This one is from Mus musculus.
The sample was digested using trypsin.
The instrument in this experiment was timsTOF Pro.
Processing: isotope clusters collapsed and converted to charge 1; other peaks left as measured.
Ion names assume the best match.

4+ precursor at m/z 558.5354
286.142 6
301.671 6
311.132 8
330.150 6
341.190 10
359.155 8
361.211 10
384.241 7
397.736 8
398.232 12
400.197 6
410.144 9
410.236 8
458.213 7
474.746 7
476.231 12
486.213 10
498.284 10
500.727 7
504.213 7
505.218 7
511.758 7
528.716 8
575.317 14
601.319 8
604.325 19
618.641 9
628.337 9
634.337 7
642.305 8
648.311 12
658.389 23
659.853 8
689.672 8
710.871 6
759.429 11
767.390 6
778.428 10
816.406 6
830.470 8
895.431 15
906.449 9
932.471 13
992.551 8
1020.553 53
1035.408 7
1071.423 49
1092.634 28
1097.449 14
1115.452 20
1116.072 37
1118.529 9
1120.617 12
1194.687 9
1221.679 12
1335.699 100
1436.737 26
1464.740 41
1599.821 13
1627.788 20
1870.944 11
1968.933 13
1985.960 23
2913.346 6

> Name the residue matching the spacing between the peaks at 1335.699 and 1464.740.
Subtraction gives 129.041, which matches the residue mass of glutamate (E) (129.043).

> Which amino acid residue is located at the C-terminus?
Lysine, symbol K.

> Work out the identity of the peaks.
[(361.211, "y(3) +DVK"), (476.231, "y(4) +N(+0.98)"), (604.325, "y(5) +K"), (767.390, "y(6) +Y"), (341.190, "b(3) +RSP"), (397.736, "b(7)²⁺"), (1020.553, "b(9) +PE"), (1335.699, "b(12) +VTD"), (1464.740, "b(13) +E"), (1627.788, "b(14) +Y"), (1870.944, "b(16) +KN(+0.98)"), (1985.960, "b(17) +D"), (659.853, "b(12)-NH3²⁺"), (1968.933, "b(17)-NH3"), (1436.737, "a(13)"), (1116.072, "prec²⁺"), (359.155, "internal KN(+0.98)D")]

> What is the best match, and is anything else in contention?
1. RSPSRPLPEVTDEYKN(+0.98)DVK	95%

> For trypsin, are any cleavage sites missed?
It contains 2, located after R1 and K15.

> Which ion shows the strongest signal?
m/z: 1335.699 | Ion: b(12) | Description: the first 12 residues (RSPSRPLPEVTD), charge 1+

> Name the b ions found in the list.
b3, b7, b9, b12, b13, b14, b16 and b17.

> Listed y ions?
y3, y4, y5 and y6.